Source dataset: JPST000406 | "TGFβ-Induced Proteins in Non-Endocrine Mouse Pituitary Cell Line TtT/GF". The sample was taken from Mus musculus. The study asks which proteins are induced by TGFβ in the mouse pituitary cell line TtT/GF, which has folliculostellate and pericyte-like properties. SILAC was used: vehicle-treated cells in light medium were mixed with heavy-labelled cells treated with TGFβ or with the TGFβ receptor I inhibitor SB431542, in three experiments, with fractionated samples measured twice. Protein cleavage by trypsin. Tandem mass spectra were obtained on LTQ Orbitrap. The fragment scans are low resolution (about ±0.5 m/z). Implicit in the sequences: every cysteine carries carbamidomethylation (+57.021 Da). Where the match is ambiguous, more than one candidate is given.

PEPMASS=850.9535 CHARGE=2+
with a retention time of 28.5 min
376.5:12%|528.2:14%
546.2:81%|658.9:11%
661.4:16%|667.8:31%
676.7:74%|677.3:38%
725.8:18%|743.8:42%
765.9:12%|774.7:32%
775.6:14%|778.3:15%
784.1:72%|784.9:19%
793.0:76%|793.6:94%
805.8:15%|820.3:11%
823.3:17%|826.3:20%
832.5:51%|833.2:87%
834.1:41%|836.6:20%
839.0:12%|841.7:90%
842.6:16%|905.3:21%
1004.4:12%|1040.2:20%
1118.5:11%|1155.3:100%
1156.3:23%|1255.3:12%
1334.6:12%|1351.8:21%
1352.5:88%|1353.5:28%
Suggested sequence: DVK(+6)PHNVMIDHQQK(+6)
Conf.: high, 99%
Next best: none found
Modified residues: a heavy SILAC label on K3 and a heavy SILAC label on K14
Molecular formula: C60[13C]12H117N23O22S
Calculated monoisotopic mass: 1699.8867 Da
Intensity explained: 56%
Bond coverage: 9 of 13
Observed mass: 1699.892 Da
Order taken from the database: M8-I9, H11-K14
Peak annotations: {"y4-18": 528.2, "y4": 546.2, "y5": 661.4, "y11(2+)": 676.7, "y12(2+)": 743.8, "b13(2+) or y6": 774.7, "b7-18": 778.3, "y13(2+)": 793.6, "precursor-18(2+)": 841.7, "y7": 905.3, "y8": 1004.4, "b9": 1040.2, "y9": 1118.5, "b10": 1155.3, "b10+i": 1156.3, "y10": 1255.3, "y11-18": 1334.6, "y11": 1352.5, "y11+i": 1353.5}